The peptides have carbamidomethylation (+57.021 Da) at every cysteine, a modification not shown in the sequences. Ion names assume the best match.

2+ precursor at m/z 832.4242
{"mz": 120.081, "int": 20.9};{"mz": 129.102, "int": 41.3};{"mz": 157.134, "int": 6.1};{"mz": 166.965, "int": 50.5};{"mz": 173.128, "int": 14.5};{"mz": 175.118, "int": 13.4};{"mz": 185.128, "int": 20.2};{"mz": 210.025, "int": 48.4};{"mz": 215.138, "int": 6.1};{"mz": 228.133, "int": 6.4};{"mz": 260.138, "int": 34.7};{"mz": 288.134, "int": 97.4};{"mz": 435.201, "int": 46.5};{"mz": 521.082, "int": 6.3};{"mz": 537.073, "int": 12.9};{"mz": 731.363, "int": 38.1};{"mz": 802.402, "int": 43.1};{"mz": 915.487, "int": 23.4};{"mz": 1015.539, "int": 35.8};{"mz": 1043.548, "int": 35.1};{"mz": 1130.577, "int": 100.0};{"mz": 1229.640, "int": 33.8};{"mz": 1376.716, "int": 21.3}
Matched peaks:
m/z 1130.577: y12
m/z 288.134: b2
m/z 435.201: b3
m/z 802.402: y8
m/z 731.363: y7
m/z 1043.548: y11
m/z 260.138: a2
m/z 1229.640: y13
m/z 915.487: y9
m/z 1376.716: y14
m/z 120.081: immonium F
m/z 185.128: internal AL
m/z 175.118: y1
m/z 157.134: internal AL-CO
Match: TWFVSGALAGEAVEAR, probability 99%
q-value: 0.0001 | From protein: 23S rRNA (uracil(1939)-C(5))-methyltransferase RlmD (rlmD, Q88MB9) | Position in protein: 50-65 | Taxon: Pseudomonas putida | Observed mass: 1662.834 Da | Stretches of unproven order: T1-W2, G6-A7, G10-A15

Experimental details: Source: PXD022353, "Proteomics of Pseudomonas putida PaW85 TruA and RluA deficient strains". The sample was prepared from Pseudomonas putida KT2440. Recorded for this sample: strain: PaW85 (KT2440 isogenic); material: whole cells; genotype: wild type; medium: M9 glucose + casamino acids; time: mid-log phase. Enzyme used for proteolysis: trypsin. These spectra were measured on LTQ Orbitrap XL.